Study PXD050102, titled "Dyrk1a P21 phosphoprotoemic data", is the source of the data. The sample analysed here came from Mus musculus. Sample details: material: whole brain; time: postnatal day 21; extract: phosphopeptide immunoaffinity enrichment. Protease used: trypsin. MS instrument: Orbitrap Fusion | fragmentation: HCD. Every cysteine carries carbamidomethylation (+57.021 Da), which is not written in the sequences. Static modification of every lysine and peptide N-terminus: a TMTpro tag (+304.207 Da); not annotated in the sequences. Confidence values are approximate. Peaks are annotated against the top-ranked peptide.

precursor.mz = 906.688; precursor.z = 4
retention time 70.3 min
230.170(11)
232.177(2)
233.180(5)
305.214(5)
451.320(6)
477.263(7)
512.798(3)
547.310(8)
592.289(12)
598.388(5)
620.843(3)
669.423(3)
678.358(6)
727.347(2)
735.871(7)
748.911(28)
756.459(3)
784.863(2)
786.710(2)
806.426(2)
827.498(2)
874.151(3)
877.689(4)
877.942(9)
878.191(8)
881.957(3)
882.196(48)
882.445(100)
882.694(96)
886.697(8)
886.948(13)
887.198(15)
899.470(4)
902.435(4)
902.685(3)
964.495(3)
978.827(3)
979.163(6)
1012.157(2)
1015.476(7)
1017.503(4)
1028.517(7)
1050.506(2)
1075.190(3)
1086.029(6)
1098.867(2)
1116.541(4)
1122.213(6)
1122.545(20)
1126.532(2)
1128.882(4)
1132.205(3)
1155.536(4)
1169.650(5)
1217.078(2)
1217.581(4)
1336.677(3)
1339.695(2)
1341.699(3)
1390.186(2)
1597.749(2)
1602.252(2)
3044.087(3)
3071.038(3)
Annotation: 451.320 y1, 598.388 y2, 669.423 y3, 756.459 y4, 827.498 y5, 1169.650 y9, 748.911 y12++, 806.426 y13++, 899.470 y15++, 1028.517 y17++, 1086.029 y18++, 1217.078 y20++, 477.263 b2, 592.289 b3, 512.798 b4++, 727.347 b7++, 784.863 b8++, 547.310 b5-H3PO4++, 620.843 b6-H3PO4++, 678.358 b7-H3PO4++, 735.871 b8-H3PO4++, 1015.476 b13-H3PO4++, 882.196 precursor-H3PO4++++, 902.435 precursor-NH3++++, 305.214 intact tag, 882.445 precursor-H3PO4++++ isotope, 882.694 precursor-H3PO4++++ 2nd isotope, 902.685 precursor-NH3++++ isotope, 1217.581 y20++ isotope
Top hit: GDDKS(ph)FDDEESVDGNRPSSAASAFK
Conf.: 99%
Modified residues: phosphorylation on S5; Monoisotopic mass: 3622.7246 Da; Matched intensity: 69%; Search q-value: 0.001; Precursor neutral mass: 3622.723 Da; Order not shown by the fragments: G1-D2, F6-D7, S11-V12, G14-R16, P17-A20